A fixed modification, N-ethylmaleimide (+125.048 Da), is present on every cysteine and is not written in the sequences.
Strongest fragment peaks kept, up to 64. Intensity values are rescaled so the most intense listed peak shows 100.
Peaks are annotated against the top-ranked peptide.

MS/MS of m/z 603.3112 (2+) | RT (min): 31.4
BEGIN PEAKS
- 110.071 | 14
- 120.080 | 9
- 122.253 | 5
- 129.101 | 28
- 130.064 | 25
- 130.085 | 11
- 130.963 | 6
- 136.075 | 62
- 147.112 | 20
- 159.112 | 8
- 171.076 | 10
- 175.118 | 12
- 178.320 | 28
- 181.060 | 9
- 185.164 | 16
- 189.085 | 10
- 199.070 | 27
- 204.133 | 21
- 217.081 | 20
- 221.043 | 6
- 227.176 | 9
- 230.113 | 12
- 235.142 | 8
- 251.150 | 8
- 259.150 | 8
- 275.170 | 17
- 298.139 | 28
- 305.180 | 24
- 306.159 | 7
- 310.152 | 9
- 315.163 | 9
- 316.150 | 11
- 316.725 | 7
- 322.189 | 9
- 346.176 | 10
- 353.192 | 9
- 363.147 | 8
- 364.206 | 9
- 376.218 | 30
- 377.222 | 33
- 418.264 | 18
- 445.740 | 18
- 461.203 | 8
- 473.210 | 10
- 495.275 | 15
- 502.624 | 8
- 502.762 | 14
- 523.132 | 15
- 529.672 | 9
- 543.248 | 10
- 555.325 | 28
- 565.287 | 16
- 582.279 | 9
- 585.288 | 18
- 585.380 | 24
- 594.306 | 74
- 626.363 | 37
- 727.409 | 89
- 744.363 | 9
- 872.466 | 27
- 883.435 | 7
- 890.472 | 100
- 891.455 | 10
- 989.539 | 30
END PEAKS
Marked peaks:
m/z 110.071: imm H
m/z 129.101: y1-H2O
m/z 130.085: y1-NH3
m/z 136.075: imm Y
m/z 147.112: y1
m/z 189.085: a2
m/z 199.070: b2-H2O
m/z 204.133: y2
m/z 217.081: b2
m/z 251.150: int. HL
m/z 298.139: b3-H2O
m/z 305.180: y3
m/z 310.152: int. TAH
m/z 316.150: b3
m/z 322.189: int. AHL
m/z 364.206: y7++
m/z 418.264: y4
m/z 445.740: y8++
m/z 461.203: b4-H2O
m/z 473.210: int. YTAH
m/z 495.275: y9++
m/z 555.325: y5
m/z 594.306: precursor-H2O++
m/z 626.363: y6
m/z 727.409: y7
m/z 872.466: y8-H2O
m/z 883.435: b8-H2O
m/z 890.472: y8
m/z 989.539: y9
Rank 1: ESVYTAHLTGK
Reliability: confident, 99%
PTMs: none | Molecular formula: C53H84N14O18 | Precursor mass error: -0.8 ppm | Bonds covered: 9 of 10 | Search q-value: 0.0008 | Measured neutral mass: 1204.608 Da

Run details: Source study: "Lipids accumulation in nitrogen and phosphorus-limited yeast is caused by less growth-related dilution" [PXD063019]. Organisms in this study: Yarrowia lipolytica and Rhodotorula toruloides. Recorded for this sample: strain: IFO0880; material: cells; method: label-free data-dependent acquisition, Orbitrap Fusion Lumos. Protease for the digest: trypsin. Fragmentation method: HCD.